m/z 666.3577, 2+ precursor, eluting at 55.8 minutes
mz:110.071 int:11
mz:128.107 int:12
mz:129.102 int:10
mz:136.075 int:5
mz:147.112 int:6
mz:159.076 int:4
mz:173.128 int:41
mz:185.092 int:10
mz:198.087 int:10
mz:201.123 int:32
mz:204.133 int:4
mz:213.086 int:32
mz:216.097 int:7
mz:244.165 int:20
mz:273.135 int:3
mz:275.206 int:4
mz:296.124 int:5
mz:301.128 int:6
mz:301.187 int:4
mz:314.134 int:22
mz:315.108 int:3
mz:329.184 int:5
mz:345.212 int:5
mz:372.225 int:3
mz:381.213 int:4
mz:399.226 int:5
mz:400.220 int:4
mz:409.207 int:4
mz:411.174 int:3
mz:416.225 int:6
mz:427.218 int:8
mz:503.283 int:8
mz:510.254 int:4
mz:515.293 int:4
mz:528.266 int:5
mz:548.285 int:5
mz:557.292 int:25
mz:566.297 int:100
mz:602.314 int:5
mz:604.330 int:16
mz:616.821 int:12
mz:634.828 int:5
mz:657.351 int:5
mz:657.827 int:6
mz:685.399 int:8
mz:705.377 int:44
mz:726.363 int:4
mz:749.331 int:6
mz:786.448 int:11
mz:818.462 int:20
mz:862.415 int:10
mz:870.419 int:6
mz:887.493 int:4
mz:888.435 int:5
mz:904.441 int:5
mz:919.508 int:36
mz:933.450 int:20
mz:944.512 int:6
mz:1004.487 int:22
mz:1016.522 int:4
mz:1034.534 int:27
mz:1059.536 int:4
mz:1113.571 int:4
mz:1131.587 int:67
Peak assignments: y1 (147.112) | y2 (244.165) | y3 (345.212) | y5 (503.283) | y6 (604.330) | y7 (705.377) | y8 (818.462) | y9 (919.508) | y10 (1034.534) | y11 (1131.587) | y11++ (566.297) | y12++ (616.821) | b2 (201.123) | y1-H2O (129.102) | y10-H2O (1016.522) | y11-H2O (1113.571) | y11-H2O++ (557.292) | a2 (173.128) | precursor-H2O++ (657.351) | internal-PD-CO (185.092) | internal-PD (213.086) | internal-TPD-H2O (296.124) | internal-TPD (314.134) | internal-PDTL (427.218) | internal-PDTLT (528.266)
Candidate: VTPDTLTTGTTPK
Certainty: 0.99
PTMs: none
Formula: C57H98N14O22
Intensity explained: 70%
Backbone bonds with an ion: 11 of 12
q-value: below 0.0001
Precursor neutral mass: 1330.701 Da
Likely interfering peptide: TGDDGTTGLVSGPR, charge 2, m/z 666.82; its peaks: b2 (159.076) | y4 (416.225) | y5 (515.293) | y7 (685.399) | y8 (786.448) | y9 (887.493) | y10 (944.512) | y11 (1059.536)

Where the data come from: Proteins were cut into peptides with trypsin. How were the spectra acquired? On Orbitrap Exploris 480, using HCD.